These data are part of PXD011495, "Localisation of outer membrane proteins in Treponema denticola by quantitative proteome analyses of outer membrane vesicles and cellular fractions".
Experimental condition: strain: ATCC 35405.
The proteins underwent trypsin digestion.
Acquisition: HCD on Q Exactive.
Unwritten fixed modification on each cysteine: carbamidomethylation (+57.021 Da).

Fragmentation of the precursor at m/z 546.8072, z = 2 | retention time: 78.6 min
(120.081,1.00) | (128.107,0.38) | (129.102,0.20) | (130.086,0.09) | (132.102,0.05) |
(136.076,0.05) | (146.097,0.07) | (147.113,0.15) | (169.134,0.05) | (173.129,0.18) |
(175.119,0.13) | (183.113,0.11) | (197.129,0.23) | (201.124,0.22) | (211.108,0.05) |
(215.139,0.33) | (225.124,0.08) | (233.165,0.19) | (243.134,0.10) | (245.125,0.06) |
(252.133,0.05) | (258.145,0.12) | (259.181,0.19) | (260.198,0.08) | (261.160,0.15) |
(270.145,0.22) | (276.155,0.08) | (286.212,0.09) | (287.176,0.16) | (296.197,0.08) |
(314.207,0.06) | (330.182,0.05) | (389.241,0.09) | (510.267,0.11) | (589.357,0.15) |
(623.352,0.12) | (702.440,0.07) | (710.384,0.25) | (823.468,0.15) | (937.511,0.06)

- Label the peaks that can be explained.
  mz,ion
120.08,immonium F
128.11,a1
173.13,internal LS-CO
175.12,y1
183.11,internal LS-H2O
197.13,internal LT-H2O
201.12,internal LS
215.14,internal LT
245.13,y2-NH3
252.13,b2-H2O
270.15,b2
296.20,internal LSL-H2O
314.21,internal LSL
510.27,y4
623.35,y5
710.38,y6
823.47,y7
937.51,y8

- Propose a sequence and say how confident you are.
  1) [Acetyl]-LNLSLTFSR 85%

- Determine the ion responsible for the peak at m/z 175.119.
  That peak, m/z 175.119, is y1: the last residue (R), charge 1+.

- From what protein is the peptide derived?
  ABC transporter, ATP-binding protein (TDE_0167, Q73RC3), residues 137 to 145.

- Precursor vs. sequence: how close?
  The error is +2.1 ppm relative to the theoretical m/z of 546.8060.